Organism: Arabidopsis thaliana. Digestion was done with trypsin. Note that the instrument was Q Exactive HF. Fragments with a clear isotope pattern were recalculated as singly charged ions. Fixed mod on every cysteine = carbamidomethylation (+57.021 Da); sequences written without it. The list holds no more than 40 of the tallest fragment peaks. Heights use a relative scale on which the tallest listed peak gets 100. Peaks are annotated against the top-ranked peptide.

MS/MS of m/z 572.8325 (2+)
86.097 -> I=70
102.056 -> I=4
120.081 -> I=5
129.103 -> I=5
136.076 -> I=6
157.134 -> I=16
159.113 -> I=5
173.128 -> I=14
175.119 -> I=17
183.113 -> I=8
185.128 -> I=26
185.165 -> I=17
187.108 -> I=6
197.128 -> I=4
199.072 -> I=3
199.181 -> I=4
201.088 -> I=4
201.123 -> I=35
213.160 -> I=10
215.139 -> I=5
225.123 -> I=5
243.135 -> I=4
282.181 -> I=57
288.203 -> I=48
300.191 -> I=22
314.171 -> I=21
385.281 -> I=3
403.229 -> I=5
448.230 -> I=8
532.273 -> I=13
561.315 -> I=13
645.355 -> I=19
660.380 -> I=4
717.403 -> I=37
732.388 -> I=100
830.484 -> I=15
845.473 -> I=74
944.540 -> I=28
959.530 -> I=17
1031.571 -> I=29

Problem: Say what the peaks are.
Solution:
| m/z | ion |
|---|---|
| 175.119 | y1 |
| 288.203 | y2 |
| 403.229 | y3 |
| 532.273 | y4 |
| 645.355 | y5 |
| 732.388 | y6 |
| 845.473 | y7 |
| 944.540 | y8 |
| 1031.571 | y9 |
| 201.123 | b2 |
| 300.191 | b3 |
| 183.113 | b2-18 |
| 282.181 | b3-18 |
| 173.128 | a2 |
| 159.113 | internal SV-28 |
| 185.165 | internal VL-28 |
| 187.108 | internal SV |
| 213.160 | internal VL |
| 215.139 | internal LE-28 |
| 225.123 | internal LE-18 |
| 243.135 | internal LE |
| 86.097 | immonium L/I |
| 102.056 | immonium E |

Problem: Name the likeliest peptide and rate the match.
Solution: LSVLSLEDLR
Reliability: 0.99